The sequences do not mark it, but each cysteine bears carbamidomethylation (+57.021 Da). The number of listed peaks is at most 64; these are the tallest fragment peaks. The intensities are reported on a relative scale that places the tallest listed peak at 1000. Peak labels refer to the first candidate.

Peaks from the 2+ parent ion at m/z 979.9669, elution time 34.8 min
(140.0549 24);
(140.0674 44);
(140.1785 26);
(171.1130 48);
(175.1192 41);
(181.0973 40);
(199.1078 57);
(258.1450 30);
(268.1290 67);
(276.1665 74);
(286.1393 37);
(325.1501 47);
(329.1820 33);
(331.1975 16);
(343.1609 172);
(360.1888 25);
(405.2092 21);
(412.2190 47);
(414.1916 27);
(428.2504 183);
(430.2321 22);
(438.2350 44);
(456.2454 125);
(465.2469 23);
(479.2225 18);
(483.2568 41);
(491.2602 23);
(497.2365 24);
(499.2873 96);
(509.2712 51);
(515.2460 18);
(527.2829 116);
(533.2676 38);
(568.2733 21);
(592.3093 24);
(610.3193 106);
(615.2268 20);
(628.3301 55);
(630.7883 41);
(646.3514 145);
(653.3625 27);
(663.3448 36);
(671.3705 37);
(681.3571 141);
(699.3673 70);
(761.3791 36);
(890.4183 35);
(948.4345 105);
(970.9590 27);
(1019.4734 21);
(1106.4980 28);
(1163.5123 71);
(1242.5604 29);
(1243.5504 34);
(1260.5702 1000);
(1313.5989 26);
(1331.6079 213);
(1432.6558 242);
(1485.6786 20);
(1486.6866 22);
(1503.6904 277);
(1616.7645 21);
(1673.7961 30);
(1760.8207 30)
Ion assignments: 175.1192: y1, 276.1665: y2, 405.2092: y3, 533.2676: y4, 646.3514: y5, 761.3791: y6, 890.4183: y7, 1019.4734: y8, 1106.4980: y9, 1163.5123: y10, 1260.5702: y11, 630.7883: y11 2+, 1331.6079: y12, 1432.6558: y13, 1503.6904: y14, 1616.7645: y15, 1673.7961: y16, 1760.8207: y17, 199.1078: b2, 286.1393: b3, 343.1609: b4, 456.2454: b5, 527.2829: b6, 628.3301: b7, 699.3673: b8, 1242.5604: y11-H2O, 1243.5504: y11-NH3, 1485.6786: y14-H2O, 181.0973: b2-H2O, 268.1290: b3-H2O, 325.1501: b4-H2O, 438.2350: b5-H2O, 509.2712: b6-H2O, 610.3193: b7-H2O, 681.3571: b8-H2O, 171.1130: a2, 258.1450: a3, 428.2504: a5, 499.2873: a6, 671.3705: a8, 970.9590: precursor-H2O 2+, 329.1820: SGIA internal, 615.2268: PGSEED internal, 1486.6866: y14-H2O isotope
Ranked matches:
* PTSGIATAPGSEEDIQETR (confidence 0.99)
Precursor error: -1.9 ppm
Bond coverage: 17 of 18
Neutral mass: 1957.919 Da
Cleavage: one end was not made by the enzyme
Residues whose order the peaks leave open: P1-T2

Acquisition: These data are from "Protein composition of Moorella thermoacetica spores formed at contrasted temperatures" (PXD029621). Sample organism: Moorella thermoacetica ATCC 39073. Recorded for this sample: strain: ATCC 39073; material: spores; treatment: sporulation at 55 °C; medium: meat liver agar; extract: total spore protein extract. Proteins were proteolysed with trypsin. The peptide ions were fragmented by HCD; the mass spectrometer was Exactive Plus.